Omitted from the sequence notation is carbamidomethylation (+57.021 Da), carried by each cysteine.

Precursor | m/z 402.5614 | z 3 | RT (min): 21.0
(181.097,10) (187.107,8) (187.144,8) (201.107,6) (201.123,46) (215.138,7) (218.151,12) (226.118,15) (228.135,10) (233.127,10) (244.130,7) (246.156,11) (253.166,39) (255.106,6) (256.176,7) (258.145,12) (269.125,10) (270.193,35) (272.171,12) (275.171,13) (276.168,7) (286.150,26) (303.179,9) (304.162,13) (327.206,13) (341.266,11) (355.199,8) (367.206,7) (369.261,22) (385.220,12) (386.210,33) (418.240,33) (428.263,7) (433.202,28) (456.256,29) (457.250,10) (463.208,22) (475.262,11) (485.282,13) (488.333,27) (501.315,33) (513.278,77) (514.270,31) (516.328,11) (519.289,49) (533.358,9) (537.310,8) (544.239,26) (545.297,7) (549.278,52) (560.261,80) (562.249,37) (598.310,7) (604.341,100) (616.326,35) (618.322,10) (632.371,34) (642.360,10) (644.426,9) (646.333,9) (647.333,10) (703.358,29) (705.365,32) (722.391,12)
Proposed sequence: LRVFKEEER 0.99
Modified residues: none
Monoisotopic mass: 1204.6564 Da
Precursor error: +4.9 ppm
Explained intensity: 21%
Cleavages seen: 6 of 8
From protein: Guanine nucleotide-binding protein subunit beta-like protein (LMXM_07_1080, E9ALC7)
Position in protein: 359-367
Taxon: Leishmania mexicana
Observed mass: 1204.662 Da
Residues whose order the peaks leave open: L1-R2, E8-R9
Interpreted peaks: b2-NH3 = 253.166, b2 = 270.193, y2-H2O = 286.150, y2 = 304.162, a3 = 341.266, b3 = 369.261, y3 = 433.202, a4 = 488.333, b4 = 516.328, y4-H2O = 544.239, y4 = 562.249, b5 = 644.426

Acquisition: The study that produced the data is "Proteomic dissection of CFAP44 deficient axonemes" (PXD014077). Sample species: Leishmania mexicana MHOM/GT/2001/U1103. Sample conditions: strain: MHOM/GT/2001/U1103 Cas9 T7; material: flagellar skeletons (axonemes) of promastigotes; genotype: parental (Cas9 T7); extract: detergent- and salt-insoluble flagellar skeleton fraction. Proteins were proteolysed with trypsin. Run on Q Exactive, fragmented with HCD.